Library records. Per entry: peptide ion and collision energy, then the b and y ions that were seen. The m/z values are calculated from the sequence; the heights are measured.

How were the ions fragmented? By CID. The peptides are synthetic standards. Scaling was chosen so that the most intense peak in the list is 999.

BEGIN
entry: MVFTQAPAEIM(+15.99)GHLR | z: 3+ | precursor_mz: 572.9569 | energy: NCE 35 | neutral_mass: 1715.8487
555.7899 (999) = y10^2;
670.3430 (417) = y12^2;
619.8192 (365) = y11^2;
231.1162 (361) = b2;
520.2713 (335) = y9^2;
793.4114 (302) = y14^2;
607.2908 (143) = b5;
479.2323 (130) = b4;
378.1846 (122) = b3;
715.3338 (87) = b13^2;
678.3279 (73) = b6;
471.7449 (60) = y8^2;
482.2834 (51) = y4;
629.3188 (44) = y5;
371.7051 (43) = y6^2;
975.4604 (42) = b9;
742.4028 (32) = y6;
288.2030 (31) = y2;
1039.5353 (29) = y9;
175.1190 (24) = y1;
771.8758 (24) = b14^2;
846.4178 (21) = b8;
871.4454 (20) = y7;
315.1630 (19) = y5^2;
213.1346 (18) = y3^2;
775.3807 (12) = b7;
425.2619 (11) = y3;
942.4825 (7) = y8;
1110.5724 (3) = y10;
1088.5444 (1) = b10
END

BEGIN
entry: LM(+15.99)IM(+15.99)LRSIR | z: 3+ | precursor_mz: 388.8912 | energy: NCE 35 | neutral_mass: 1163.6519
452.7735 (999) = y7^2;
526.2912 (619) = y8^2;
396.2314 (339) = y6^2;
175.1190 (185) = y1;
261.1267 (181) = b2;
374.2108 (59) = b3;
322.7137 (32) = y5^2;
375.2350 (28) = y3;
495.7774 (26) = b8^2;
288.2030 (23) = y2;
531.3362 (20) = y4;
644.4202 (6) = y5;
634.3303 (6) = b5;
439.2354 (6) = b7^2;
521.2462 (5) = b4;
188.1212 (3) = y3^2;
395.7193 (1) = b6^2;
904.5397 (1) = y7;
144.6051 (1) = y2^2;
791.4556 (1) = y6;
877.4634 (1) = b7;
790.4314 (1) = b6
END

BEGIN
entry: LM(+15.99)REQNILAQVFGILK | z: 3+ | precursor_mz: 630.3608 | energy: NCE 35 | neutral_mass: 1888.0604
875.5349 (999) = y8;
451.2317 (952) = b7^2;
656.8557 (889) = b11^2;
507.7737 (847) = b8^2;
988.6190 (800) = y9;
577.3708 (794) = y5;
804.4978 (629) = y7;
607.3215 (555) = b10^2;
543.2922 (426) = b9^2;
676.4392 (425) = y6;
815.4427 (395) = b14^2;
730.3900 (296) = b12^2;
871.9847 (242) = b15^2;
901.4560 (239) = b7;
494.8131 (230) = y9^2;
430.3024 (217) = y4;
438.2711 (179) = y8^2;
394.6896 (140) = b6^2;
758.9007 (137) = b13^2;
788.3719 (130) = b6;
1014.5401 (112) = b8;
260.1969 (98) = y2;
674.3290 (97) = b5;
608.3766 (94) = y11^2;
402.7525 (82) = y7^2;
373.2809 (60) = y3;
1085.5771 (55) = b9;
417.2278 (42) = b3;
546.2704 (40) = b4;
888.4955 (22) = y15^2;
814.9778 (16) = y14^2;
1101.7030 (15) = y10;
672.4059 (14) = y12^2;
261.1267 (13) = b2;
1213.6357 (6) = b10;
1215.7460 (6) = y11;
338.7232 (4) = y6^2;
209.1176 (4) = b3^2
END

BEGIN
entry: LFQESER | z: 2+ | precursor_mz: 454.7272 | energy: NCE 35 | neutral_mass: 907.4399
648.2947 (999) = y5;
261.1598 (304) = b2;
520.2361 (266) = y4;
324.6510 (167) = y5^2;
391.1936 (122) = y3;
389.2183 (108) = b3;
398.1852 (94) = y6^2;
795.3632 (72) = y6;
518.2609 (51) = b4;
304.1616 (24) = y2;
175.1190 (21) = y1;
734.3356 (11) = b6;
605.2930 (9) = b5
END